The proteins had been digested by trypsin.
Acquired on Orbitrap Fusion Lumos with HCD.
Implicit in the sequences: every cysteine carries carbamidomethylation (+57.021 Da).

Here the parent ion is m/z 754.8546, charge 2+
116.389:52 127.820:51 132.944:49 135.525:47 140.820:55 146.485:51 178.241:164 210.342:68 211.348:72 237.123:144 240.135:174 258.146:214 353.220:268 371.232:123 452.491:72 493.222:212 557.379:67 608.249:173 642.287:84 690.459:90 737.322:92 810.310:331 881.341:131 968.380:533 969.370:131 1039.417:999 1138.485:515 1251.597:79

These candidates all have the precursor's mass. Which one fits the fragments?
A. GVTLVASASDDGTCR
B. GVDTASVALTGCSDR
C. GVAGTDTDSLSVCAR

A (GVTLVASASDDGTCR). b and y ions matched in the spectrum: 9 for A, 0 for B and 0 for C.

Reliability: almost certain
Peak annotations:
y10 1039.417
y9 968.380
y11 1138.485
y7 810.310
b4-H2O 353.220
b3 258.146
y4 493.222
b3-H2O 240.135
y5 608.249
y8 881.341
b4 371.232